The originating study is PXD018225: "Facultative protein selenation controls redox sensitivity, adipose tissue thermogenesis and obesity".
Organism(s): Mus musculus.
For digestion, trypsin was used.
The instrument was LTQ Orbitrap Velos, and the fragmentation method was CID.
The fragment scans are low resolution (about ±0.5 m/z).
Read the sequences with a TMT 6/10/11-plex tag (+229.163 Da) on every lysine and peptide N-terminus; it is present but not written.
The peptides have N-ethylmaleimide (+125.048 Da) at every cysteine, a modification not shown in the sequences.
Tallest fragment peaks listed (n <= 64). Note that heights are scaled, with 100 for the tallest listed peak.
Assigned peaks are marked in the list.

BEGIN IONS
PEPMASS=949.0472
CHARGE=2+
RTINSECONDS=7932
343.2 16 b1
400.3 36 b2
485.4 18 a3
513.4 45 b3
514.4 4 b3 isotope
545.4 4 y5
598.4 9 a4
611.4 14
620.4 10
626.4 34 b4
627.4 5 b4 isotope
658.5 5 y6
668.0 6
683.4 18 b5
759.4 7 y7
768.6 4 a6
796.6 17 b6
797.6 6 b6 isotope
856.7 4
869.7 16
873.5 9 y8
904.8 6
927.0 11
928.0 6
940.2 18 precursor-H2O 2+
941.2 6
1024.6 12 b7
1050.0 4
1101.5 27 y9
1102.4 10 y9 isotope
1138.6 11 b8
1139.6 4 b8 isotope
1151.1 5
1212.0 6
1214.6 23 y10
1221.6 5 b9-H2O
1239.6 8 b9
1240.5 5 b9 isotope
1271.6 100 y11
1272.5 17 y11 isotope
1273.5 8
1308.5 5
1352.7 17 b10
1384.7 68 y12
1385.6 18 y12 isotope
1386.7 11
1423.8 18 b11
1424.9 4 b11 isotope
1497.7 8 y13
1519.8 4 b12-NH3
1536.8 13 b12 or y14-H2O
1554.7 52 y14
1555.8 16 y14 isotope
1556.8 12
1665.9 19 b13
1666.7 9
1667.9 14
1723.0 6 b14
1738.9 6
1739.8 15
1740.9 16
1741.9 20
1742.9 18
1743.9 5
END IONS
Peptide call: LGILGLCNTLAIEGR
P(correct): 0.99
PTMs: only the fixed ones; Elemental formula: C81[13C]4H146N21[15N]O24S; Calculated monoisotopic mass: 1896.0706 Da; Source protein: Peroxisomal multifunctional enzyme type 2 (Hsd17b4, P51660); Position in protein: 169-183; Taxon: Mus musculus; Observed mass: 1896.080 Da; Order not fixed by the main ion series: I12-E13